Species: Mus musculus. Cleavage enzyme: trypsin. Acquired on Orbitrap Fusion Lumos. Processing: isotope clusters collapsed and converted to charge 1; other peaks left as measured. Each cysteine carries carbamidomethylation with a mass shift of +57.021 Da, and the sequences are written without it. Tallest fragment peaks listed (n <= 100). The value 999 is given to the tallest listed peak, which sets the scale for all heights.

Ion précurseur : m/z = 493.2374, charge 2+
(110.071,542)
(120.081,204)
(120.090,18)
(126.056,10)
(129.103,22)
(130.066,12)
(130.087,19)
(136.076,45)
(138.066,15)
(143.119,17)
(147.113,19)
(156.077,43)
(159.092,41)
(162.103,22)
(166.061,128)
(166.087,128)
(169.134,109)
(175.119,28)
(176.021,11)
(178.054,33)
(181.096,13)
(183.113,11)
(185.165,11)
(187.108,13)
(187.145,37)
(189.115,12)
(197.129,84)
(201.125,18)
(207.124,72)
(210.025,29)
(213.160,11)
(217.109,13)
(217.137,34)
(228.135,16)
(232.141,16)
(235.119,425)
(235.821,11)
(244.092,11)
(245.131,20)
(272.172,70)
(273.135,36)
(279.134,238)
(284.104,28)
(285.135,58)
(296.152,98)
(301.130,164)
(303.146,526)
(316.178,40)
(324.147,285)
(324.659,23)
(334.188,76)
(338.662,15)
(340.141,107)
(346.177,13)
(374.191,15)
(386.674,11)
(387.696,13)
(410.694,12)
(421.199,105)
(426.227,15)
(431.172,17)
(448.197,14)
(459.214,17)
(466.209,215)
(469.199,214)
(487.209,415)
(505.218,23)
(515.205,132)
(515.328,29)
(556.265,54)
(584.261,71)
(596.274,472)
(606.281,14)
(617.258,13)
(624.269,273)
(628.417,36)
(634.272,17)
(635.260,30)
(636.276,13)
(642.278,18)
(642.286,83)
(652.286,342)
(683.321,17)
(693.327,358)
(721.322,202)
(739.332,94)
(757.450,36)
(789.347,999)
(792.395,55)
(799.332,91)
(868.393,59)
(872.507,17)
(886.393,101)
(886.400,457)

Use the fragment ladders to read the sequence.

Precursor m/z = 493.2374, charge = 2+, neutral mass = 984.460 Da.

y ladder as read from the C-terminus, with water plus a proton (19.018) as the base:
y1 166.087: +147.069 = F
y2 303.146: +137.059 = H
y3 466.209: +163.063 = Y
y4 652.286: +186.077 = W
y5 789.347: +137.061 = H
y6 886.400: +97.053 = P
Delta (MH+ - last y): 99.07 = V

Here is the b series, read from the N-terminus and starting from a proton (1.007):
b2 197.129: +196.122 = a mass that would fit P + V
b3 334.188: +137.059 = H

The matched peptide reads VPHWYHF and has a calculated mass of 984.461 Da.

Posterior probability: 99%
Ion assignments:
y5	789.347
Imm-H	110.071
y2	303.146
y6	886.400
internal PH	235.119
internal HWY	487.209
y4	652.286
internal HW	324.147
internal HWYH	624.269
y3	466.209
Imm-F	120.081
internal PHWYH	721.322
internal YH	301.130
y1	166.087
a2	169.134
internal PHW	421.199
internal HW-28	296.152
b2	197.129
b3	334.188
internal PH-28	207.124
internal PHWY	584.261
y2-18	285.135
Imm-Y	136.076
Imm-W	159.092
b3-18	316.178
internal YH-28	273.135
y3-18	448.197
b6(2+)	410.694